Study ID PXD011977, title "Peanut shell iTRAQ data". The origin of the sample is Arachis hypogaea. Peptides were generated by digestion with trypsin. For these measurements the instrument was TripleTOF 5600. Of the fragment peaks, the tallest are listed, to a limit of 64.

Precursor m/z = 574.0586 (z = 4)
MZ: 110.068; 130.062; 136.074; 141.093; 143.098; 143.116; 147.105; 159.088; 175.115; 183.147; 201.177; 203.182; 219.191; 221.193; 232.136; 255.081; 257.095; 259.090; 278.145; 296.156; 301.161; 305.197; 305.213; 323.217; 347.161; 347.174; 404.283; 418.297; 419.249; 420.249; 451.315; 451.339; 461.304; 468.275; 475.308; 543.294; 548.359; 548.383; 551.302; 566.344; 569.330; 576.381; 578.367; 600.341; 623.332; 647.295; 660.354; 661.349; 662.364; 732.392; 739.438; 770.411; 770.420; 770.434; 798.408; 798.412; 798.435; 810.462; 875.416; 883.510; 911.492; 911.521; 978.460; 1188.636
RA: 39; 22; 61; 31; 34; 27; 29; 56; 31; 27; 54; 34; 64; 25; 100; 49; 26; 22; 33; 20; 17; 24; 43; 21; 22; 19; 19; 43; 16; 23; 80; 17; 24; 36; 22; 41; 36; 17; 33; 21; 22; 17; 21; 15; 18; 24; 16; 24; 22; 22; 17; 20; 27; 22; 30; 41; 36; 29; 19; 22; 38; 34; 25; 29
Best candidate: (+304.21)-NQNHLPPTLVDLNWN(+0.98)GR, moderate
Precursor neutral mass: 2292.205 Da
Annotated peaks: 175.12: y1 +R | 232.14: y2 +G | 347.17: y3 +N(+0.98) | 647.30: y5 +NW | 875.42: y7 +DL | 419.25: b1 +(+304.21)-N | 661.35: b3 +QN | 798.41: b4 +H | 911.49: b5 +L | 660.35: b9²⁺ | 1188.64: b8-H2O | 770.41: a4 | 110.07: imm H | 159.09: imm W | 305.21: whole tag